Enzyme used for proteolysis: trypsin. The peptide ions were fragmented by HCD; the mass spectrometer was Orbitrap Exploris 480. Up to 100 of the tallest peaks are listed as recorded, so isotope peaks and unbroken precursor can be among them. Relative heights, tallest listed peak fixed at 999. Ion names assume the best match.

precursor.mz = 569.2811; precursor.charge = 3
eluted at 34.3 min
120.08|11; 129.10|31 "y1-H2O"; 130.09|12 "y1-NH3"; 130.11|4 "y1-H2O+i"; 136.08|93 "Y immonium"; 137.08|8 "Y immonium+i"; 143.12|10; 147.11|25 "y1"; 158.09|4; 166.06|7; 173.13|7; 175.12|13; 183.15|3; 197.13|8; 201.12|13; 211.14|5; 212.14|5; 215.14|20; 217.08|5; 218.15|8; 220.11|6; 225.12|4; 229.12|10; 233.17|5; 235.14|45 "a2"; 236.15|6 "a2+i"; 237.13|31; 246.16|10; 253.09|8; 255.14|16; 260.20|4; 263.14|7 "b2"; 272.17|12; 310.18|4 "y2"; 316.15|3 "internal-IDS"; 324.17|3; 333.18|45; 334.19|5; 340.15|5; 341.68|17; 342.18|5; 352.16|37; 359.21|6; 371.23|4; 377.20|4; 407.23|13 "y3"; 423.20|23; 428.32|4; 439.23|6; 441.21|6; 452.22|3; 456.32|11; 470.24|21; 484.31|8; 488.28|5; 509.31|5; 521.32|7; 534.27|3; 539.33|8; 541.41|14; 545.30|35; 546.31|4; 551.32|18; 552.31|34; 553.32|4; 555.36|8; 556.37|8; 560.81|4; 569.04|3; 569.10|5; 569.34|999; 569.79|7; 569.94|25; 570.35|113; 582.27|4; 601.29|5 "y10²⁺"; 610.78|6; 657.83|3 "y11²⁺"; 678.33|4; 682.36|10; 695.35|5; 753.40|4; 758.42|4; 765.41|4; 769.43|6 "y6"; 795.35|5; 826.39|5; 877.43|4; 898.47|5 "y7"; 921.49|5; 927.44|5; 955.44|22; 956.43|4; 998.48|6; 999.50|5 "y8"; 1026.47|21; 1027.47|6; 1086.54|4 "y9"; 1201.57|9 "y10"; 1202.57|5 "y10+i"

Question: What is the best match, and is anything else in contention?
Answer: YVEIDSTEAKYPYK
Assignment confidence: 99%

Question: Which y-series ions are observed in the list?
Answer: y1, y2, y3, y6, y7, y8, y9, y10 and y11.

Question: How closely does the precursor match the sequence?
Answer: -1.9 ppm, based on a calculated m/z of 569.2822.

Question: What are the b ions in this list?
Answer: b2.